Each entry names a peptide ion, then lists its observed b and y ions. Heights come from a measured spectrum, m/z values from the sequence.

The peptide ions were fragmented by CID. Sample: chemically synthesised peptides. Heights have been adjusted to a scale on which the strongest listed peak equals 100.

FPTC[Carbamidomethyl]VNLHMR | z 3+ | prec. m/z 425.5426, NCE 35
175.119	9	y1
222.113	1	y3^2+
245.128	25	b2
306.159	6	y2
335.676	2	y5^2+
346.176	1	b3
385.211	5	y6^2+
443.218	9	y3
465.226	9	y7^2+
485.234	5	b8^2+
506.207	53	b4
515.750	100	y8^2+
556.302	5	y4
564.276	61	y9^2+
605.275	3	b5
670.345	1	y5
719.318	4	b6
769.414	2	y6
832.402	1	b7
929.444	1	y7
969.461	1	b8

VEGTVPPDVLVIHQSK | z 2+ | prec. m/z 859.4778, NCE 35
286.140	1	b3
362.203	2	y3
387.187	3	b4
462.287	1	y8^2+
486.256	8	b5
499.262	7	y4
568.327	2	y10^2+
583.309	2	b6
612.346	4	y5
616.854	41	y11^2+
666.388	5	y12^2+
711.415	4	y6
742.909	2	b14^2+
745.422	7	y14^2+
786.425	2	b15^2+
795.388	16	b8
809.944	5	y15^2+
824.499	6	y7
894.457	1	b9
923.567	3	y8
1007.541	1	b10
1038.594	1	y9
1106.609	2	b11
1135.647	3	y10
1219.693	1	b12
1232.700	100	y11
1331.768	3	y12
1356.752	2	b13
1432.816	1	y13
1484.811	3	b14
1489.837	1	y14
1571.843	1	b15

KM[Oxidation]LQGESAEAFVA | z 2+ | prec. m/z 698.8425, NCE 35
276.138	1	b2
336.192	1	y3
352.176	1	b6^2+
389.222	2	b3
407.229	1	y4
431.210	1	b8^2+
495.732	1	b9^2+
517.280	4	b4
531.250	4	b10^2+
536.271	1	y5
574.302	3	b5
604.784	26	b11^2+
607.309	1	y6
654.319	100	b12^2+
703.344	2	b6
790.376	1	b7
823.383	1	y8
861.413	2	b8
880.405	1	y9
990.456	5	b9
1008.463	1	y10
1061.493	7	b10
1121.547	1	y11
1208.562	10	b11
1268.583	7	y12
1307.630	1	b12

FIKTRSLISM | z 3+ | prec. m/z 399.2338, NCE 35
150.058	16	y1
195.131	1	b3^2+
237.090	19	y2
245.655	1	b4^2+
261.160	6	b2
323.705	1	b5^2+
350.174	4	y3
404.223	1	y7^2+
423.763	3	b7^2+
463.258	1	y4
468.271	5	y8^2+
480.305	50	b8^2+
490.302	1	b4
523.821	100	b9^2+
524.813	56	y9^2+
550.291	1	y5
646.404	1	b5
733.436	1	b6
807.439	1	y7
846.520	1	b7
935.534	1	y8
959.604	1	b8

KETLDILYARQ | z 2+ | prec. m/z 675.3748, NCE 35
258.145	15	b2
294.155	1	b5^2+
303.178	7	y2
325.685	1	y5^2+
359.193	5	b3
374.215	22	y3
382.227	1	y6^2+
407.239	1	b7^2+
472.277	10	b4
496.282	1	y8^2+
524.290	2	b9^2+
537.278	75	y4
587.304	42	b5
602.340	99	b10^2+
611.327	16	y10^2+
650.362	88	y5
700.388	22	b6
763.446	100	y6
813.472	31	b7
878.473	79	y7
976.535	16	b8
991.557	31	y8
1047.572	10	b9
1092.605	82	y9
1203.673	19	b10
1221.647	57	y10